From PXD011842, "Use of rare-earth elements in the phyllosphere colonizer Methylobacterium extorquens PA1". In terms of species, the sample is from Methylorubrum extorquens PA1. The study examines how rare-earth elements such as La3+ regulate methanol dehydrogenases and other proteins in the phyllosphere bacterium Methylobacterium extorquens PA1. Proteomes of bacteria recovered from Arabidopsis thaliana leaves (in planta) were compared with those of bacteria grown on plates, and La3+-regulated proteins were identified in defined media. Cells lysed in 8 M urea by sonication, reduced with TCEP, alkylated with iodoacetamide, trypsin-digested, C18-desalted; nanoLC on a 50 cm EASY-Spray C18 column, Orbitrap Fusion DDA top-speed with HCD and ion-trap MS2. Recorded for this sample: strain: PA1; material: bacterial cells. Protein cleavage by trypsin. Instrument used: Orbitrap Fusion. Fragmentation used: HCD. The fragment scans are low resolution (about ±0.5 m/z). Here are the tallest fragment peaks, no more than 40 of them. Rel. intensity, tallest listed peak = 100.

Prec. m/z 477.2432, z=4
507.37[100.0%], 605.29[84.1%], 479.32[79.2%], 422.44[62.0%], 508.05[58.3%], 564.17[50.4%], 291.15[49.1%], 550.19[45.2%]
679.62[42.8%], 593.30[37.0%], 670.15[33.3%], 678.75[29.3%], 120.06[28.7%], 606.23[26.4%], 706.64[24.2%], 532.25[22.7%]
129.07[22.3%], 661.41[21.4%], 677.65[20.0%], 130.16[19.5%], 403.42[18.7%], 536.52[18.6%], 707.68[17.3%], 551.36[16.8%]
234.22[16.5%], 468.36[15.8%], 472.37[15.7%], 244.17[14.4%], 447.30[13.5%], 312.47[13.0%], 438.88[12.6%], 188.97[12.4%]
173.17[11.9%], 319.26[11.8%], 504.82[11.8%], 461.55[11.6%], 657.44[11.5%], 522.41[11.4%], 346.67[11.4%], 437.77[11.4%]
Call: RSDYAIHLGLTEAGMGSK (99%)
Modifications: none
Molecular formula: C81H132N24O27S
Precursor error: +1.2 ppm
Intensity explained: 54%
Bond coverage: 9 of 17
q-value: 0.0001
Protein: 4-hydroxy-3-methylbut-2-en-1-yl diphosphate synthase (flavodoxin) (ispG, A0A2N9AUL0)
Interpreted peaks: a1 or y1-H2O = 129.07 | y2 = 234.22 | b2 = 244.17 | y3 = 291.15 | y4 or b7^2 = 422.44 | y9^2 = 447.30 | y5 = 479.32 | b9^2 = 507.37 | b4 = 522.41 | y11^2 or y6-H2O = 532.25 | y6 = 550.19 | y6 iso1 = 551.36 | b10^2 = 564.17 | b5 = 593.30 | y13^2 = 657.44 | y7-H2O = 661.41 | b12-H2O^2 = 670.15